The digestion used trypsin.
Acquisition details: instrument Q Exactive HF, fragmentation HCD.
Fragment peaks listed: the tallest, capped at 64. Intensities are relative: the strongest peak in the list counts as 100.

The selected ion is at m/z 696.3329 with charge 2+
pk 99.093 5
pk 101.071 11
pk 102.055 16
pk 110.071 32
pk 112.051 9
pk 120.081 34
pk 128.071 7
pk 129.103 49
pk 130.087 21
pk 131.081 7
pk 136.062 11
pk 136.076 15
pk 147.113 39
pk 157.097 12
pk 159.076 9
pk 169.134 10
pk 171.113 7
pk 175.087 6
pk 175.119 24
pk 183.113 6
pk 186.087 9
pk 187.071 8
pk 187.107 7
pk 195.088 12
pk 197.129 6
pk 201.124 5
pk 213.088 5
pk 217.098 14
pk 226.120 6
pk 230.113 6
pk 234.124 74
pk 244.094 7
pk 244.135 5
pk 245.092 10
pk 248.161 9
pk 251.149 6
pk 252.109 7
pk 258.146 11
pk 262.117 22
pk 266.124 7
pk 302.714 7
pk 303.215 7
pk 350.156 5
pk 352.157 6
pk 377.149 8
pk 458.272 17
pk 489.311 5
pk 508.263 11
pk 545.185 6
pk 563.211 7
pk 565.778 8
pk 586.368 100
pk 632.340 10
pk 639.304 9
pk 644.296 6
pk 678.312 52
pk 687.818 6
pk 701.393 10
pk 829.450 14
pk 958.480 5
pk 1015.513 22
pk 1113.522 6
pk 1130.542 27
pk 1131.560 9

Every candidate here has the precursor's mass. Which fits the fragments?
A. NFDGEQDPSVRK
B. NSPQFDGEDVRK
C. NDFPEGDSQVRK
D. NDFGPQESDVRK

Candidate A. How many b and y ions does each candidate match? 15 for A, 3 for B, 6 for C and 7 for D.

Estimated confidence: 99%
Fragment matches:
y1 147.113
y2 303.215
y4 489.311
y5 586.368
y6 701.393
y7 829.450
y8 958.480
y9 1015.513
y9 2+ 508.263
y10 1130.542
y10 2+ 565.778
y11 2+ 639.304
b2 262.117
b3 377.149
b5 563.211
y1-H2O 129.103
y1-NH3 130.087
y10-NH3 1113.522
b2-NH3 245.092
a2 234.124
p-NH3 2+ 687.818
internal GE-CO 159.076
internal GE 187.071
internal SV 187.107
internal DP 213.088
internal QD 244.094
Imm-Q 101.071
Imm-E 102.055
Imm-F 120.081